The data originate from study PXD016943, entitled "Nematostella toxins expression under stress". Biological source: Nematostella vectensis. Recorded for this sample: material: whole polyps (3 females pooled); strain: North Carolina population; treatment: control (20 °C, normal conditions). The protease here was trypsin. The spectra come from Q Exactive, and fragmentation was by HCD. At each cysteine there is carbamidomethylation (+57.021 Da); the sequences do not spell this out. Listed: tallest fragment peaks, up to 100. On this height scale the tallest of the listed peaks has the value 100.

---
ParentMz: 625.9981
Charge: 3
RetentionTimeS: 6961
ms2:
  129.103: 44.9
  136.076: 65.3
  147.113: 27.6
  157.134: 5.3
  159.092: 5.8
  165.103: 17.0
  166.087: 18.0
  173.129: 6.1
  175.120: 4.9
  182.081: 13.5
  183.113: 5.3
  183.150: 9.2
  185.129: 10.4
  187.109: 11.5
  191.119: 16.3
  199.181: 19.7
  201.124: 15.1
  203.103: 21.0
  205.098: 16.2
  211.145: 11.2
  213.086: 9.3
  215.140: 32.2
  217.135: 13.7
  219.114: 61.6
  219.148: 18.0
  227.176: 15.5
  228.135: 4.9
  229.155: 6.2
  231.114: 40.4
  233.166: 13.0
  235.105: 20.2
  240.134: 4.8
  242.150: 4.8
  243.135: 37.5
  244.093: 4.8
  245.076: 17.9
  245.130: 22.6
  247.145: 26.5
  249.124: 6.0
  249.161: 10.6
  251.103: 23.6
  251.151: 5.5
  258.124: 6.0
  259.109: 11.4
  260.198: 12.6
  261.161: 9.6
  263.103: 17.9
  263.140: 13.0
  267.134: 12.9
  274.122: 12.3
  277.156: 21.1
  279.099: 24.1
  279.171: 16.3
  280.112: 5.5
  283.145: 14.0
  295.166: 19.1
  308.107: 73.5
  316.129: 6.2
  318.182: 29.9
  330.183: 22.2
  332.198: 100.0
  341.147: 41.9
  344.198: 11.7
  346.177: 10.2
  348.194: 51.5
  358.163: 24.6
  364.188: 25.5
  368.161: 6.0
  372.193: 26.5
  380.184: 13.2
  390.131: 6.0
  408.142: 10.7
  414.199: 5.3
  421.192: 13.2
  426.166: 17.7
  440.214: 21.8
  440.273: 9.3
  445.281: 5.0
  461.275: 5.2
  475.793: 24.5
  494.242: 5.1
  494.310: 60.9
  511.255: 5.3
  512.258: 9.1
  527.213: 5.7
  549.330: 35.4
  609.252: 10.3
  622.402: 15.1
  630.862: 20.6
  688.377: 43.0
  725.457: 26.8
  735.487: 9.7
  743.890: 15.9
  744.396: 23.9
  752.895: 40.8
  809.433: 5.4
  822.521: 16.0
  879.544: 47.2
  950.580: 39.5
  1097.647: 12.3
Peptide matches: {"(pyro)-QFLEDYFAGSLKPHIK": 0.99}
Modifications: cyclisation to pyroglutamate on the N-terminus
Calculated monoisotopic mass: 1874.9567 Da
Backbone bonds with an ion: 13 of 15
Protein match: Protein disulfide-isomerase (NEMVEDRAFT_v1g218982, A7SXD7)
Position in protein: 336-351
Protein's organism: Nematostella vectensis
Residues the ladder does not order: Q1-F2, P13-H14
Marked peaks: 147.113 -> y1 | 260.198 -> y2 | 494.310 -> y4 | 622.402 -> y5 | 735.487 -> y6 | 822.521 -> y7 | 879.544 -> y8 | 440.273 -> y8++ | 950.580 -> y9 | 475.793 -> y9++ | 1097.647 -> y10 | 549.330 -> y10++ | 630.862 -> y11++ | 688.377 -> y12++ | 752.895 -> y13++ | 809.433 -> y14++ | 259.109 -> b2 | 372.193 -> b3 | 129.103 -> y1-H2O | 743.890 -> y13-H2O++ | 231.114 -> a2 | 344.198 -> a3 | 358.163 -> internal LED | 390.131 -> internal EDY-H2O | 408.142 -> internal EDY | 426.166 -> internal DYF | 136.076 -> Y immonium | 744.396 -> y13-H2O++ M+1